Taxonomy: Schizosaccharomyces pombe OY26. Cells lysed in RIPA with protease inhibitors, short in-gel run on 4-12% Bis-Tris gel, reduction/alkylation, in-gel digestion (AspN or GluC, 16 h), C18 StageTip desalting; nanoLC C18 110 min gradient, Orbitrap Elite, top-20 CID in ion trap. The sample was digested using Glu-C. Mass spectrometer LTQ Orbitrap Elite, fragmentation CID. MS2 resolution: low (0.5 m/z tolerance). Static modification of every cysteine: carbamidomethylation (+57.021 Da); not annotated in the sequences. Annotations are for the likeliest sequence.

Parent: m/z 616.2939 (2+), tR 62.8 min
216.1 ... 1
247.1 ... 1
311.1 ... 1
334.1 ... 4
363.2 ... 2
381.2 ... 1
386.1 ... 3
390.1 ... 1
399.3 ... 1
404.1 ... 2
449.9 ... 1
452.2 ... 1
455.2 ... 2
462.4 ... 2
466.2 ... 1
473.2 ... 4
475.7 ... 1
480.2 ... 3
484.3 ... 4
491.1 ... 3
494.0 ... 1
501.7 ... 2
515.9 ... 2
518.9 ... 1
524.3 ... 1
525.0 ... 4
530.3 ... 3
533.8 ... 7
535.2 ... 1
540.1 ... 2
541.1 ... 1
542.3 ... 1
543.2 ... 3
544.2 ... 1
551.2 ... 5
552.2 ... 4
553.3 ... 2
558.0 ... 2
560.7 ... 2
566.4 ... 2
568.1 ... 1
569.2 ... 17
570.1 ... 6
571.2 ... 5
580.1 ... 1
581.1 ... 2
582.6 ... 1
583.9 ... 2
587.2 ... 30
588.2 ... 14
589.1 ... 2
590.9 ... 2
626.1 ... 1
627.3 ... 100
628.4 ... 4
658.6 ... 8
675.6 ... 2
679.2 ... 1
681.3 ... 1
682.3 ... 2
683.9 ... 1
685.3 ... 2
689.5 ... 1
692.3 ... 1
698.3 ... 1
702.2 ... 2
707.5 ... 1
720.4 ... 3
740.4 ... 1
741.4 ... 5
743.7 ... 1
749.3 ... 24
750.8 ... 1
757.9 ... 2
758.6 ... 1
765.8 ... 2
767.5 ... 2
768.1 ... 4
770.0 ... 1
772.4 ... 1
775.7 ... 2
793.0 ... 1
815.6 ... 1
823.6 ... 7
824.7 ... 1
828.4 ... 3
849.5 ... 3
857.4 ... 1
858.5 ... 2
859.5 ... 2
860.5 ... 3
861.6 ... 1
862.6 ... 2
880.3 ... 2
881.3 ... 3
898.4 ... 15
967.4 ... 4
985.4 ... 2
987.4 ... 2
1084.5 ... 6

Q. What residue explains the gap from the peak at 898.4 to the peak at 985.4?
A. The interval measures 87.0 and matches serine (S), residue mass 87.0.

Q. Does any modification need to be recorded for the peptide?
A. No, there is none to report.

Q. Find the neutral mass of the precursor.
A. The calculation (m/z − 1.00728) × 2 returns 1230.573 Da.

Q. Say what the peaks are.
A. [(334.1, "y3 +SVE"), (530.3, "y5 +PV"), (627.3, "y6 +P"), (741.4, "y7 +N"), (828.4, "y8 +S"), (491.1, "b5"), (898.4, "b9"), (985.4, "b10 +S"), (1084.5, "b11 +V"), (386.1, "b4-H2O"), (473.2, "b5-H2O"), (587.2, "b6-H2O"), (967.4, "b10-H2O"), (628.4, "y6 iso1")]

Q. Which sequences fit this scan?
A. NTSTSNPPVSVE, 0.99

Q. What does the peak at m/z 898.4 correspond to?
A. The annotation at m/z 898.4 is b9, which stands for the first 9 residues (NTSTSNPPV), charge 1+.

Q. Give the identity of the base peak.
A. At m/z 627.3 the ion is y6, which denotes the last 6 residues (PPVSVE), charge 1+.

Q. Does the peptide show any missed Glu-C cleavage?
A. None present.

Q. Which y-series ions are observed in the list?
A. y3, y5, y6, y7 and y8.